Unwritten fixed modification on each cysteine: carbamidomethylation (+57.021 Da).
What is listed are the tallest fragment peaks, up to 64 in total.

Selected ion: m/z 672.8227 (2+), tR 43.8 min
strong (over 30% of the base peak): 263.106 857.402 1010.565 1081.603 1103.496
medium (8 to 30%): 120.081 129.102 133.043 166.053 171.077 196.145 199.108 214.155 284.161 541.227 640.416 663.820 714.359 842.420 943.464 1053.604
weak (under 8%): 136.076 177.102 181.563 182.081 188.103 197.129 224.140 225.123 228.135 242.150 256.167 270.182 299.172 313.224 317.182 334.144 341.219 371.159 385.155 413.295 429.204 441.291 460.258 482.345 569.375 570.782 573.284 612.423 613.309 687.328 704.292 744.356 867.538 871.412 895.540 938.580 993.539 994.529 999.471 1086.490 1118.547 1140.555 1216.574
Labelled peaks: 120.08 [immonium F] | 133.04 [immonium C(cam)] | 136.08 [immonium Y] | 182.08 [y1] | 214.16 [a2] | 224.14 [b2-H2O] | 225.12 [b2-NH3] | 242.15 [b2] | 385.16 [b3-NH3] | 573.28 [b9-H2O++] | 613.31 [y4] | 663.82 [parent-H2O++] | 714.36 [y5] | 842.42 [y6] | 871.41 [b7-NH3] | 943.46 [y7] | 999.47 [b8-NH3] | 1103.50 [y8] | 1216.57 [y9]
Call: QLCTQTRQFY [99%]
Formula: C58H89N17O18S; Mass error: +1.2 ppm; Intensity explained: 24%; Backbone bonds with an ion: 7 of 9; Protein match: AP-3 complex subunit beta-2 (AP3B2, Q13367); Organism: Homo sapiens; Observed mass: 1343.631 Da; Residues whose order the peaks leave open: R7-F9

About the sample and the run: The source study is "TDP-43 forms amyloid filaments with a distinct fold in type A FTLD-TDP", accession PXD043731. Derived from Homo sapiens. Enzyme: chymotrypsin. Acquired on Orbitrap Eclipse with HCD.